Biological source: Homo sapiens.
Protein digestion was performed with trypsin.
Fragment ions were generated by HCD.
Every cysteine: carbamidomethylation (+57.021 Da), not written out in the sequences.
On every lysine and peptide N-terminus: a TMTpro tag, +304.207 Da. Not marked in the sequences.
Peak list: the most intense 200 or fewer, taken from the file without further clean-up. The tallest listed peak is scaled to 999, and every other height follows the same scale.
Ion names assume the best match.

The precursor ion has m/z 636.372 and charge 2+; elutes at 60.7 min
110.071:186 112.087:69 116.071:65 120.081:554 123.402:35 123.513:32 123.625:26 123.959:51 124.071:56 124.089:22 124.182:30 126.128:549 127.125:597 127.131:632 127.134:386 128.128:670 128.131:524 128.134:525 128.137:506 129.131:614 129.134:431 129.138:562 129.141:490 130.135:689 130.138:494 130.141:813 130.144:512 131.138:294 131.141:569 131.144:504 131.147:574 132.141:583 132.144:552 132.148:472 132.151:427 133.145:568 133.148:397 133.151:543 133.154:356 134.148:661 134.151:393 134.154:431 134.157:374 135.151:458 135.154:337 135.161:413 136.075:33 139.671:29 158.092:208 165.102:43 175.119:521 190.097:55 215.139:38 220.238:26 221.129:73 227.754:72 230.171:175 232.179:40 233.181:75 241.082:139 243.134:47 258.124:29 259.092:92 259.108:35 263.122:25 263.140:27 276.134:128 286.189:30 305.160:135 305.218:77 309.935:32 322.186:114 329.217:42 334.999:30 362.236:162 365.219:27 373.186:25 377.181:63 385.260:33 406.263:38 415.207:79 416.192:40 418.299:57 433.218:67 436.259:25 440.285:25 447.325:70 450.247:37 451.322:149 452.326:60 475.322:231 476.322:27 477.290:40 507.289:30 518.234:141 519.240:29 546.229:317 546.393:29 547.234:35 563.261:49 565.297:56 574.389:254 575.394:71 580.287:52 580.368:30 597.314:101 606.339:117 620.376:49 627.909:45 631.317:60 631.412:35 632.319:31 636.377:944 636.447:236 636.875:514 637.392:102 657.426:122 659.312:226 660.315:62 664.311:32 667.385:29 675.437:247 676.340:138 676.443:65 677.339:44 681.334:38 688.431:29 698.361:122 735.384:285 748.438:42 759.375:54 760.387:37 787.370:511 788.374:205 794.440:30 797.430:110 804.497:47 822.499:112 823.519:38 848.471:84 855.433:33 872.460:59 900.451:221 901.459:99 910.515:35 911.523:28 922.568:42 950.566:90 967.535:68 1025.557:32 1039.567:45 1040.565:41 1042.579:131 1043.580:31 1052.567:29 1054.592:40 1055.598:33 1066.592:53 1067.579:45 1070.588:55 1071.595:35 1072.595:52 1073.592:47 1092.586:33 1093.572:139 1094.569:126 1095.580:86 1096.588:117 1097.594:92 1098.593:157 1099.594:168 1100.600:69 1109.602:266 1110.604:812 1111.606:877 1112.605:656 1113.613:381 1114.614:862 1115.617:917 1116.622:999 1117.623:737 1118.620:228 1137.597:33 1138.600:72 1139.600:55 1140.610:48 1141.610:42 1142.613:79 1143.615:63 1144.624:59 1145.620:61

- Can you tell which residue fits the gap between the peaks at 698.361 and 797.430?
  Measured gap 99.069 versus residue mass 99.068: a match to valine (V).

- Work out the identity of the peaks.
  636.377 precursor 2+
130.141 reporter ion
130.135 reporter ion
128.128 reporter ion
134.148 reporter ion
127.131 reporter ion
129.131 reporter ion
127.125 reporter ion
132.141 reporter ion
131.147 reporter ion
131.141 reporter ion
133.145 reporter ion
129.138 reporter ion
120.081 immonium F
132.144 reporter ion
126.128 reporter ion
133.151 reporter ion
128.134 reporter ion
128.131 reporter ion
175.119 y1
636.875 precursor 2+ 13C
130.144 reporter ion
128.137 reporter ion
131.144 reporter ion
130.138 reporter ion
129.141 reporter ion
132.148 reporter ion
135.151 reporter ion
129.134 reporter ion
134.154 reporter ion
132.151 reporter ion
135.161 reporter ion
133.148 reporter ion
134.151 reporter ion
127.134 reporter ion
134.157 reporter ion
133.154 reporter ion
135.154 reporter ion
131.138 reporter ion
574.389 b3
675.437 b4
475.322 b2
158.092 y1-NH3
362.236 b1
305.160 y2-NH3
657.426 b4-H2O
698.361 y5
322.186 y2
822.499 b5
797.430 y6
597.314 y4
950.566 b6
575.394 b3 13C
447.325 a2
112.087 immonium R-NH3
433.218 y3-NH3
676.443 b4 13C
377.181 TFQ internal
580.287 y4-NH3
804.497 b5-H2O
922.568 a6
681.334 y5-NH3
450.247 y3
910.515 y7
546.393 a3
911.523 y7 13C
476.322 b2 13C

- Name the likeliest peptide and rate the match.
  1. GIVTFQFR (fairly confident)

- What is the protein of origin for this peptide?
  Alpha-1,3-mannosyl-glycoprotein 2-beta-N-acetylglucosaminyltransferase (MGAT1, P26572), residues 418 to 425.

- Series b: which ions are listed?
  b1, b2, b3, b4, b5 and b6.

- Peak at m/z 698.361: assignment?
  m/z 698.361 is y5: the last 5 residues (TFQFR), charge 1+.